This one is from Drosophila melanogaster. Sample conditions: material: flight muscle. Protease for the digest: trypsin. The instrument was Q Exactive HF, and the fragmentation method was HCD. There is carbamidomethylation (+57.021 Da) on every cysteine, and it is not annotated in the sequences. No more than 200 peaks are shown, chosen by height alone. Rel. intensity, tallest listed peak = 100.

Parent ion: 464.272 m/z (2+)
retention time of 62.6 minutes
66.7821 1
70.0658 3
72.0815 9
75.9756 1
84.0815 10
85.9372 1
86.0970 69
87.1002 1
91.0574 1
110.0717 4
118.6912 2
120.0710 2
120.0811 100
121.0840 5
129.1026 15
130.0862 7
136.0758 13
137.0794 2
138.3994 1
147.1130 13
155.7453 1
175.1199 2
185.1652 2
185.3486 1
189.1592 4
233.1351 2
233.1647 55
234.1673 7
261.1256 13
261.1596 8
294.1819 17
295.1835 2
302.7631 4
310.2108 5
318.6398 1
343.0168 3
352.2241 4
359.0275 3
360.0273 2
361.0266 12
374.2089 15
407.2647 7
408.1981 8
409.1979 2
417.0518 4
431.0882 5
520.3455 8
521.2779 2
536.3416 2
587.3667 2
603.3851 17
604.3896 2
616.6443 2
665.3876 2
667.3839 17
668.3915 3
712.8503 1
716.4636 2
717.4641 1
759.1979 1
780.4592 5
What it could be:
- FIM[Oxidation]LLFK [0.99]
Theoretical neutral mass: 926.5299 Da
Intensity explained: 79%
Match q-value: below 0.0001
Protein match: Protein Obscurin (Obsc, A8DYP0)
Location: 4127-4133
Species: Drosophila melanogaster
Precursor neutral mass: 926.529 Da
Labelled peaks: y_1 = 147.1130 | y_2 = 294.1819 | y_3 = 407.2647 | y_4 = 520.3455 | y_5 = 667.3839 | y_6 = 780.4592 | b_2 = 261.1596 | b_3 = 408.1981 | b_4 = 521.2779 | y_1-H2O = 129.1026 | y_1-NH3 = 130.0862 | y_5-CH4SO = 603.3851 | a_2 = 233.1647 | int. IM[Oxidation] = 261.1256 | int. IM[Oxidation]L = 374.2089 | imm(K-NH3) = 84.0815 | imm(L/I) = 86.0970 | imm(F) = 120.0811 | imm(L/I) iso1 = 87.1002 | imm(F) iso1 = 121.0840 | a_2 iso1 = 234.1673 | y_2 iso1 = 295.1835 | b_3 iso1 = 409.1979 | y_5-CH4SO iso1 = 604.3896 | y_5 iso1 = 668.3915